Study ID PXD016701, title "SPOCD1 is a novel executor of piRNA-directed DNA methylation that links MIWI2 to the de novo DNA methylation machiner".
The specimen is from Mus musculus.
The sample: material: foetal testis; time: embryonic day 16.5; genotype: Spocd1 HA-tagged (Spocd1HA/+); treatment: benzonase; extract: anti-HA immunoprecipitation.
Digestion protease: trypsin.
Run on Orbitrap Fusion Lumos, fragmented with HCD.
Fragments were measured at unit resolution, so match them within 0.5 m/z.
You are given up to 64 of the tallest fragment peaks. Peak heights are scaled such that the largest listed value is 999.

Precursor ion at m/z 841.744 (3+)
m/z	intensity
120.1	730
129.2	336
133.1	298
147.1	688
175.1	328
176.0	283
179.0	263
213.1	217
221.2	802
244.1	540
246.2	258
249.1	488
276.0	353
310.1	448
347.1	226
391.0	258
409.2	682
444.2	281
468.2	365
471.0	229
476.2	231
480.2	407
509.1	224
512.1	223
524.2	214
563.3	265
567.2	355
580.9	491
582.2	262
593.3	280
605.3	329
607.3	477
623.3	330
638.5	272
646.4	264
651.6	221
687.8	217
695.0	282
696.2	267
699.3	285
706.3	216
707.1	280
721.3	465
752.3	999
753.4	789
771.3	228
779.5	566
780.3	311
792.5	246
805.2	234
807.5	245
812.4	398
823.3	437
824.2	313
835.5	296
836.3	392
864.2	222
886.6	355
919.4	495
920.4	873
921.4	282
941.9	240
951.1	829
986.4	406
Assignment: FTC(+57.02)DVETLKQSIDSFGQVSHPK, probability 99%
PTMs: carbamidomethylation on C3 | Elemental formula: C110H171N29O37S | Matched intensity: 38% | Bonds covered: 12 of 21 | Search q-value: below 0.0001 | Taxon: Mus musculus | Residues the ladder does not order: F1-T2, E6-L8, K9-Q10, S11-D13, S14-F15, G16-Q17, S19-H20
Annotation:
120.1	730	imm. F
129.2	336	n/a
133.1	298	n/a
147.1	688	y1
175.1	328	n/a
176.0	283	n/a
179.0	263	n/a
213.1	217	n/a
221.2	802	a2
244.1	540	y2
246.2	258	n/a
249.1	488	b2
276.0	353	n/a
310.1	448	n/a
347.1	226	n/a
391.0	258	b3-H2O
409.2	682	b3
444.2	281	n/a
468.2	365	y4
471.0	229	n/a
476.2	231	n/a
480.2	407	n/a
509.1	224	n/a
512.1	223	n/a
524.2	214	b4
563.3	265	n/a
567.2	355	y5
580.9	491	n/a
582.2	262	n/a
593.3	280	n/a
605.3	329	n/a
607.3	477	n/a
623.3	330	b5
638.5	272	n/a
646.4	264	b11-H2O^2
651.6	221	y12^2
687.8	217	n/a
695.0	282	n/a
696.2	267	n/a
699.3	285	n/a
706.3	216	n/a
707.1	280	n/a
721.3	465	n/a
752.3	999	y7
753.4	789	n/a
771.3	228	n/a
779.5	566	y14^2
780.3	311	n/a
792.5	246	n/a
805.2	234	n/a
807.5	245	n/a
812.4	398	n/a
823.3	437	n/a
824.2	313	n/a
835.5	296	n/a
836.3	392	n/a
864.2	222	n/a
886.6	355	y16^2 or b15^2
919.4	495	n/a
920.4	873	n/a
921.4	282	n/a
941.9	240	n/a
951.1	829	y17^2
986.4	406	y9